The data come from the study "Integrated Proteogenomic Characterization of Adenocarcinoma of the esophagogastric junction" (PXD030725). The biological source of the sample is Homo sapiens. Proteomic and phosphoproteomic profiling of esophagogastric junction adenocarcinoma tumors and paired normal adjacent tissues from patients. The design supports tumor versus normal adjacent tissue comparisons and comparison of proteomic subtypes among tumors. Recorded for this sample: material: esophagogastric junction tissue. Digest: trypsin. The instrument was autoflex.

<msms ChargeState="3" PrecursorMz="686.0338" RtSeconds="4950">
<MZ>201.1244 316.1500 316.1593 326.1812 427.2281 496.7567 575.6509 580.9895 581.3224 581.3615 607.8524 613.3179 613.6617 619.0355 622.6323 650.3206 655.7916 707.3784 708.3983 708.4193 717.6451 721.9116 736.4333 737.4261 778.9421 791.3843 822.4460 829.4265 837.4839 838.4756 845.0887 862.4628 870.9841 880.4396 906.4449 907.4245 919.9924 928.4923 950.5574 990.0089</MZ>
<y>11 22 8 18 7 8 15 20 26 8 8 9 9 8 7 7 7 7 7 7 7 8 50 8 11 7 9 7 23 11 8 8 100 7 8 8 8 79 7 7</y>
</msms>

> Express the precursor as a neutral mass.
2055.080 Da. Working: subtract the proton mass 1.00728 from the m/z, then multiply by 3.

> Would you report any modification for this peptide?
Modifications to report: none.

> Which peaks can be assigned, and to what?
ion	m/z
y_3 +IGH	326.18
y_4 +T	427.23
y_7 +PLV	736.43
y_8 +T	837.48
y_9 +I	950.56
y_13(2+)	721.91
y_14(2+) +N	778.94
y_15(2+) +S	822.45
y_16(2+) +P	870.98
y_16(3+)	580.99
y_17(2+) +D	928.49
b_2 +SL	201.12
b_3 +D	316.15
y_16-17(2+)	862.46
y_17-17(2+)	919.99
int(PLVTIG)	581.36
y_16(3+) iso1	581.32

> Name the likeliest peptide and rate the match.
1) SLDPSNLEHLITPLVTIGH [very high, 99%]